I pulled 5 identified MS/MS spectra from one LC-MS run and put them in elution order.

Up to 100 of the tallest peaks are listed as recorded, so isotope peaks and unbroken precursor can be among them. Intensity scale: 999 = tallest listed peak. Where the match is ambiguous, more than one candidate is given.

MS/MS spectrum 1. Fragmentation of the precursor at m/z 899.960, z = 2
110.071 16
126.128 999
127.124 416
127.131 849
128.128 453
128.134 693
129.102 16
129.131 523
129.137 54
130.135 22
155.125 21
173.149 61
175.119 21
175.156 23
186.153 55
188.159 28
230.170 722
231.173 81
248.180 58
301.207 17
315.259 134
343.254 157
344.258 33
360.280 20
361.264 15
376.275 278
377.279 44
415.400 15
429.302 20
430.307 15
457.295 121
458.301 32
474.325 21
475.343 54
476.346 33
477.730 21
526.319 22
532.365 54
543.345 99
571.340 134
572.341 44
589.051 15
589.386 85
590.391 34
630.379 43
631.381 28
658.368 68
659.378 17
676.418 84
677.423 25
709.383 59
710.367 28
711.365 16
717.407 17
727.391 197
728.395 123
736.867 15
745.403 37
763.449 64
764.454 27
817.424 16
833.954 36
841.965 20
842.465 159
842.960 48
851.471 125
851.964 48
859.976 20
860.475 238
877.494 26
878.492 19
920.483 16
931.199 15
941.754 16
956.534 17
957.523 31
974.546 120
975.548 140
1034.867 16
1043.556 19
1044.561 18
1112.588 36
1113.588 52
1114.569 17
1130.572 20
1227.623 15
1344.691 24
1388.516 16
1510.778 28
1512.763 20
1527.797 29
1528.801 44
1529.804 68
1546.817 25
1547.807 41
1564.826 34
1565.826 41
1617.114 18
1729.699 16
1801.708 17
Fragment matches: 376.275 y1, 475.343 y2, 532.365 y3, 589.386 y4, 676.418 y5, 763.449 y6, 877.494 y7, 974.546 y8, 343.254 b1, 457.295 b2, 571.340 b3, 658.368 b4, 956.534 y8-H2O, 957.523 y8-NH3, 727.391 b5-H3PO4, 315.259 a1, 429.302 a2, 543.345 a3, 630.379 a4, 230.170 cleaved tag, 126.128 tag reporter, 127.124 tag reporter, 127.131 tag reporter, 128.128 tag reporter, 128.134 tag reporter, 129.131 tag reporter, 129.137 tag reporter, 130.135 tag reporter, 231.173 cleaved tag isotope, 344.258 b1 isotope, 377.279 y1 isotope, 458.301 b2 isotope, 476.346 y2 isotope, 572.341 b3 isotope, 590.391 y4 isotope, 631.381 a4 isotope, 659.378 b4 isotope, 677.423 y5 isotope, 728.395 b5-H3PO4 isotope, 764.454 y6 isotope, 878.492 y7 isotope, 975.548 y8 isotope
First choice: [TMT6plex]-LNNSS[Phospho]PNSSGGVK[TMT6plex] 99%
Cleavages seen: 12 of 12; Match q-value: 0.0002

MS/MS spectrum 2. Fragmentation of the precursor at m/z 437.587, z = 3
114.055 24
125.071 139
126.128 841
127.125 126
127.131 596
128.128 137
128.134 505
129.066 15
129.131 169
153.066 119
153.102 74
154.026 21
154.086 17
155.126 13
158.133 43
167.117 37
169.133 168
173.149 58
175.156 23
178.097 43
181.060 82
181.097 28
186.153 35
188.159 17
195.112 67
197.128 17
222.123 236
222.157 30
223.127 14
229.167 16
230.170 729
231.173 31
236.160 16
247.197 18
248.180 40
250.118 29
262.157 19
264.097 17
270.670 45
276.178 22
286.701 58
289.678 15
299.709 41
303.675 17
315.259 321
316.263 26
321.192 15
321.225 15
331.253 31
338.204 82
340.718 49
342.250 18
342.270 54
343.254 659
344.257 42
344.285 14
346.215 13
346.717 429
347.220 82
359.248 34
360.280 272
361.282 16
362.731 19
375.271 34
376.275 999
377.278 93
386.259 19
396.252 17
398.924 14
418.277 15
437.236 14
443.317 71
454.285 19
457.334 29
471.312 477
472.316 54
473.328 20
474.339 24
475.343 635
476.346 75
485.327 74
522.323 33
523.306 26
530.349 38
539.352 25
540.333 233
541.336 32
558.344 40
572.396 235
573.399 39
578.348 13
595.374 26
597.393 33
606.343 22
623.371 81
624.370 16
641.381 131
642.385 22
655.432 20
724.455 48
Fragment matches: 376.275 y1, 475.343 y2, 572.396 y3, 286.701 y3++, 343.254 b1, 471.312 b2, 558.344 b3, 359.248 y1-NH3, 457.334 y2-H2O, 655.432 y4-H3PO4, 454.285 b2-NH3, 540.333 b3-H2O, 641.381 b4-H3PO4, 315.259 a1, 443.317 a2, 530.349 a3, 169.133 internal PV-CO, 197.128 internal PV, 230.170 cleaved tag, 126.128 tag reporter, 127.125 tag reporter, 127.131 tag reporter, 128.128 tag reporter, 128.134 tag reporter, 129.131 tag reporter, 231.173 cleaved tag isotope, 316.263 a1 isotope, 344.257 b1 isotope, 377.278 y1 isotope, 472.316 b2 isotope, 476.346 y2 isotope, 541.336 b3-H2O isotope, 573.399 y3 isotope, 642.385 b4-H3PO4 isotope
First choice: [TMT6plex]-IQST[Phospho]PVK[TMT6plex] 85% or [TMT6plex]-IQS[Phospho]TPVK[TMT6plex] 15%
Cleavages seen: 6 of 6; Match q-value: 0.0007

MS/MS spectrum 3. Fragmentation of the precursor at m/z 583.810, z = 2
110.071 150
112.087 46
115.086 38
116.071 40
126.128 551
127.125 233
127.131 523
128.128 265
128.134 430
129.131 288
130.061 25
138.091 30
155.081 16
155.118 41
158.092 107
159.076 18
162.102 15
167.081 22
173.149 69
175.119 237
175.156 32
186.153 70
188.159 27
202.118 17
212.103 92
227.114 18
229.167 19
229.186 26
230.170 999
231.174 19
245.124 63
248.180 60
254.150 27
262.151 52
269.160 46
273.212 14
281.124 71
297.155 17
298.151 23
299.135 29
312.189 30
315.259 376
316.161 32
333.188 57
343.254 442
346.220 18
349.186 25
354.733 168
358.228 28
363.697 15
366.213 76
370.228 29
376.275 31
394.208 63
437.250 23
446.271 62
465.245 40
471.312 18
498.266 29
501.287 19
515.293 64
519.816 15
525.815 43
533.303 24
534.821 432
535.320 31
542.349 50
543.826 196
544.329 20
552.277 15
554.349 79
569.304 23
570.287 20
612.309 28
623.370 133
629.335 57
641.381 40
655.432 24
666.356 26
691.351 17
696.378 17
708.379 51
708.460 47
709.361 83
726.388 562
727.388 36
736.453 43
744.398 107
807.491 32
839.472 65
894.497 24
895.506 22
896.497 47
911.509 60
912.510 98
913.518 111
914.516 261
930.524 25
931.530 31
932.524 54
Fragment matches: 175.119 y1, 262.151 y2, 333.188 y3, 446.271 y4, 343.254 b1, 554.349 b3, 158.092 y1-NH3, 245.124 y2-NH3, 316.161 y3-NH3, 515.293 y5-H3PO4, 629.335 y6-H3PO4, 726.388 y7-H3PO4, 363.697 y7-H3PO4++, 623.370 b4-H3PO4, 736.453 b5-H3PO4, 807.491 b6-H3PO4, 315.259 a1, 534.821 p-H3PO4++, 112.087 imm(R-NH3), 230.170 cleaved tag, 126.128 tag reporter, 127.125 tag reporter, 127.131 tag reporter, 128.128 tag reporter, 128.134 tag reporter, 129.131 tag reporter, 231.174 cleaved tag isotope, 535.320 p-H3PO4++ isotope, 727.388 y7-H3PO4 isotope
First choice: [TMT6plex]-LPNS[Phospho]IASR 99%
Cleavages seen: 6 of 7

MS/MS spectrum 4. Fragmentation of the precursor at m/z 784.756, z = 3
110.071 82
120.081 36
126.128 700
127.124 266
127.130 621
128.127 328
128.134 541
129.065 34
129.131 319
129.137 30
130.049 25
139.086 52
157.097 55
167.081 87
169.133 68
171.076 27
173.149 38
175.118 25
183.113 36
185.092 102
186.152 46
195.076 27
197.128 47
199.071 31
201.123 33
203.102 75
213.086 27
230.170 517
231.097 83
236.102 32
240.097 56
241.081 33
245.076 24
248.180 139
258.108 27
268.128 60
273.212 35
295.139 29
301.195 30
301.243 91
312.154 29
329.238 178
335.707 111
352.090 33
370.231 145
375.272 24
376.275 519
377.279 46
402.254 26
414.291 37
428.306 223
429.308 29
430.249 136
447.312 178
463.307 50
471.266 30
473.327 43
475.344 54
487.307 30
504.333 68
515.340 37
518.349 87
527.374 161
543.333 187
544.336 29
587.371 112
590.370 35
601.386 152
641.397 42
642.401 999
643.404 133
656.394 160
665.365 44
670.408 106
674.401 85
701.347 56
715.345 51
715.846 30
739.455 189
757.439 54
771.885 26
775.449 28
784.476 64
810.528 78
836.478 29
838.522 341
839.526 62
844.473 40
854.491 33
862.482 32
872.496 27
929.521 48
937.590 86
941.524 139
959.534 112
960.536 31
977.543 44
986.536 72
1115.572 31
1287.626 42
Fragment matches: 376.275 y1, 447.312 y2, 518.349 y3, 329.238 b1, 428.306 b2, 527.374 b3, 642.401 b4, 739.455 b5, 838.522 b6, 937.590 b7, 587.371 y4-H3PO4, 674.401 y5-H3PO4, 775.449 y6-H3PO4, 862.482 y7-H3PO4, 959.534 y8-H3PO4, 301.243 a1, 810.528 a6, 157.097 internal PS-CO, 167.081 internal PS-H2O, 169.133 internal PV-CO, 183.113 internal VT-H2O, 185.092 internal PS, 197.128 internal PV, 201.123 internal VT, 203.102 internal TE-CO, 213.086 internal DP, 231.097 internal TE, 240.097 internal EQ-H2O, 258.108 internal EQ, 312.154 internal VDP, 230.170 cleaved tag, 126.128 tag reporter, 127.124 tag reporter, 127.130 tag reporter, 128.127 tag reporter, 128.134 tag reporter, 129.131 tag reporter, 129.137 tag reporter, 377.279 y1 isotope, 429.308 b2 isotope, 643.404 b4 isotope, 839.526 b6 isotope, 960.536 y8-H3PO4 isotope
First choice: [TMT6plex]-VVVDPVVTEQPSTSS[Phospho]AAK[TMT6plex] 85% or [TMT6plex]-VVVDPVVTEQPSTS[Phospho]SAAK[TMT6plex] 10%
Cleavages seen: 10 of 17

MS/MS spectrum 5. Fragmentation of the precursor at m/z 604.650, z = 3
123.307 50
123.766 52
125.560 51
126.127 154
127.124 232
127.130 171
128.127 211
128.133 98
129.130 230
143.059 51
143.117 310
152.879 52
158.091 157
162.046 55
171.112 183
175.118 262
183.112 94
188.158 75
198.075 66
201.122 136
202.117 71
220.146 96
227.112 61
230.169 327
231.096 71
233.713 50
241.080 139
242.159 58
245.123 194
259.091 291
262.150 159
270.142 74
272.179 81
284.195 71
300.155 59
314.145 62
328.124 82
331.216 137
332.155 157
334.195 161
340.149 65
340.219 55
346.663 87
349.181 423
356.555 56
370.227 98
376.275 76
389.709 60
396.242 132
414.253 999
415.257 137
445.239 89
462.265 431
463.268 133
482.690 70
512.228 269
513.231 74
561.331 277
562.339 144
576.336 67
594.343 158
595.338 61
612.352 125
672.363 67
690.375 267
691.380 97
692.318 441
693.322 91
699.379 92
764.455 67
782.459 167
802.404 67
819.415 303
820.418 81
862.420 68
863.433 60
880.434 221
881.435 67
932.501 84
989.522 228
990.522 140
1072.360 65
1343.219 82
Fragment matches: 175.118 y1, 262.150 y2, 349.181 y3, 462.265 y4, 561.331 y5, 690.375 y6, 819.415 y7, 932.501 y8, 989.522 y9, 331.216 b1, 512.228 b2, 880.434 b6, 158.091 y1-NH3, 245.123 y2-NH3, 332.155 y3-NH3, 445.239 y4-NH3, 672.363 y6-H2O, 414.253 b2-H3PO4, 612.352 b4-H3PO4, 692.318 b4-H2O, 782.459 b6-H3PO4, 862.420 b6-H2O, 143.117 internal LG-CO, 171.112 internal LG, 183.112 internal LS-H2O, 201.122 internal LS, 231.096 internal EE-CO, 241.080 internal EE-H2O, 259.091 internal EE, 284.195 internal LGL, 300.155 internal GLE, 230.169 cleaved tag, 126.127 tag reporter, 127.124 tag reporter, 127.130 tag reporter, 128.127 tag reporter, 128.133 tag reporter, 129.130 tag reporter, 415.257 b2-H3PO4 isotope, 463.268 y4 isotope, 513.231 b2 isotope, 562.339 y5 isotope, 691.380 y6 isotope, 693.322 b4-H2O isotope, 820.418 y7 isotope, 881.435 b6 isotope, 990.522 y9 isotope
First choice: [TMT6plex]-TT[Phospho]PTLGLEEVLSSR 98%
Cleavages seen: 11 of 13; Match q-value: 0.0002

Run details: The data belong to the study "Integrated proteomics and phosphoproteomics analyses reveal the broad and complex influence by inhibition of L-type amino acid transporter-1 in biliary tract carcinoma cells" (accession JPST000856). Source species: Homo sapiens. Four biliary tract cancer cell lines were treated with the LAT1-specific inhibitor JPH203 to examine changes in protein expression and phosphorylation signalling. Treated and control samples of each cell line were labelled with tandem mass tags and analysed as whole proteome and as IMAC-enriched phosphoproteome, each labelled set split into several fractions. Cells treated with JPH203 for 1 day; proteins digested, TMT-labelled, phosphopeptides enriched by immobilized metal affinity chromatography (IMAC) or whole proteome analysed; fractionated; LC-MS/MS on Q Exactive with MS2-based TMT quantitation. Conditions of this sample: strain: HuCCT1; material: biliary tract cancer cells; extract: IMAC phosphopeptide enrichment. Digestion was done with trypsin. The mass spectrometer was Q Exactive.